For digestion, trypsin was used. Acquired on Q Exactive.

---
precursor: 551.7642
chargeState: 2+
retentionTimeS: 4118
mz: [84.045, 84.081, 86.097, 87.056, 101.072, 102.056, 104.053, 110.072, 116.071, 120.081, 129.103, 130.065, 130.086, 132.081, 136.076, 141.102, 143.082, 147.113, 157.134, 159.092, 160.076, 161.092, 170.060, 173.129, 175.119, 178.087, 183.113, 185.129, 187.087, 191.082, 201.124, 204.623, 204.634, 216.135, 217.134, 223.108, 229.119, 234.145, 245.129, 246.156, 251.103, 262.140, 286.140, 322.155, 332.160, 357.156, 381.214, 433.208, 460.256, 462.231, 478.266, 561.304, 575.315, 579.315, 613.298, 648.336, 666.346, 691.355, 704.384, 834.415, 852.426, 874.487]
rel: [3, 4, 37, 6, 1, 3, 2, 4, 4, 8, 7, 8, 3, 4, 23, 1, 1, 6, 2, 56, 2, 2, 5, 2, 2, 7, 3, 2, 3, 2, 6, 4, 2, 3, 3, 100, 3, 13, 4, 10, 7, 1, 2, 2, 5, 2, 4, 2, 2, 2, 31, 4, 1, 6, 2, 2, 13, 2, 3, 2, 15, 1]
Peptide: SYWSTPFSK
P(correct): 0.99
Molecular formula: C53H71N11O15
Mass error: +0.7 ppm
Explained intensity: 68%
Bonds covered: 7 of 8
Peptide ends: one end was not made by the enzyme
Residues the ladder does not order: S1-Y2
Fragment matches: y1 at 147.113; y2 at 234.145; y3 at 381.214; y4 at 478.266; y5 at 579.315; y6 at 666.346; y7 at 852.426; b2 at 251.103; y1-H2O at 129.103; y1-NH3 at 130.086; y2-H2O at 216.135; y4-H2O at 460.256; y5-H2O at 561.304; y6-H2O at 648.336; y7-H2O at 834.415; a2 at 223.108; int(PF-CO) at 217.134; int(PF) at 245.129; int(STP) at 286.140; int(PFS) at 332.160; int(STPF) at 433.208; imm K-NH3 at 84.081; imm F at 120.081; imm Y at 136.076; imm W at 159.092